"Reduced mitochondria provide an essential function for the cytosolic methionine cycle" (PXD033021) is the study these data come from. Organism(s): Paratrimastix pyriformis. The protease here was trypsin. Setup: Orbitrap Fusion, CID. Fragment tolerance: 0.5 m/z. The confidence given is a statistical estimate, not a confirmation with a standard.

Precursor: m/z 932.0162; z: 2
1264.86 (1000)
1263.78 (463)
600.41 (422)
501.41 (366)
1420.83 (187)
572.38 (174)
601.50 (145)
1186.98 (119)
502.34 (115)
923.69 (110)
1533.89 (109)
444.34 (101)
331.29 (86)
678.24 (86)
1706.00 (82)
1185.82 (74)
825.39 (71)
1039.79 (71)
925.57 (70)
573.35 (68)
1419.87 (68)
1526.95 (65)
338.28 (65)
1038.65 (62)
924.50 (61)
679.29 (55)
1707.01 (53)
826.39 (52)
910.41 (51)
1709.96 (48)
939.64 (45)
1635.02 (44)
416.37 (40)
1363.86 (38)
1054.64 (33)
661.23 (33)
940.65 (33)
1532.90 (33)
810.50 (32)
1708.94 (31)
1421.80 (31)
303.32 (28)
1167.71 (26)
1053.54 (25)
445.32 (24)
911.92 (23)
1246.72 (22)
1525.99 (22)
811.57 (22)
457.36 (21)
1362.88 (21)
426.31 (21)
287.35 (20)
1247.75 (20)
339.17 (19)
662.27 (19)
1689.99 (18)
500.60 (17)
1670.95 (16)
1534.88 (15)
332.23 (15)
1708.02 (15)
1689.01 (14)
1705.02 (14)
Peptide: [TMT6plex]-TIGVPLEVFPNEYR (0.99)
Mods: a TMT 6/10/11-plex tag on the N-terminus | Chemical formula: C84[13C]4H136N19[15N]O24 | Calculated monoisotopic mass: 1862.0141 Da | Intensity explained: 70% | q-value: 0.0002 | Source protein: NAD(P) transhydrogenase, mitochondrial (PAPYR_8461, B0F474) | Residues: 536-549
Fragment annotation:
1264.86 (1000) (b10-18)
1263.78 (463) (y10)
600.41 (422) (b4)
501.41 (366) (b3)
1420.83 (187) (none)
572.38 (174) (a4)
601.50 (145) (b4 iso1)
1186.98 (119) (none)
502.34 (115) (b3 iso1)
923.69 (110) (none)
1533.89 (109) (none)
444.34 (101) (b2)
331.29 (86) (b1)
678.24 (86) (y5)
1706.00 (82) (none)
1185.82 (74) (b9)
825.39 (71) (y6)
1039.79 (71) (none)
925.57 (70) (none)
573.35 (68) (none)
1419.87 (68) (y12)
1526.95 (65) (none)
338.28 (65) (y2)
1038.65 (62) (b8)
924.50 (61) (none)
679.29 (55) (none)
1707.01 (53) (none)
826.39 (52) (none)
910.41 (51) (none)
1709.96 (48) (none)
939.64 (45) (b7)
1635.02 (44) (none)
416.37 (40) (a2)
1363.86 (38) (none)
1054.64 (33) (none)
661.23 (33) (none)
940.65 (33) (b7 iso1)
1532.90 (33) (y13)
810.50 (32) (b6)
1708.94 (31) (none)
1421.80 (31) (none)
303.32 (28) (a1)
1167.71 (26) (b9-18)
1053.54 (25) (y8)
445.32 (24) (b2 iso1)
911.92 (23) (none)
1246.72 (22) (y10-17)
1525.99 (22) (b12)
811.57 (22) (b6 iso1)
457.36 (21) (none)
1362.88 (21) (y11)
426.31 (21) (b2-18)
287.35 (20) (none)
1247.75 (20) (y10-17 iso1)
339.17 (19) (none)
662.27 (19) (none)
1689.99 (18) (b13 iso1)
500.60 (17) (none)
1670.95 (16) (b13-18)
1534.88 (15) (none)
332.23 (15) (none)
1708.02 (15) (none)
1689.01 (14) (b13)
1705.02 (14) (none)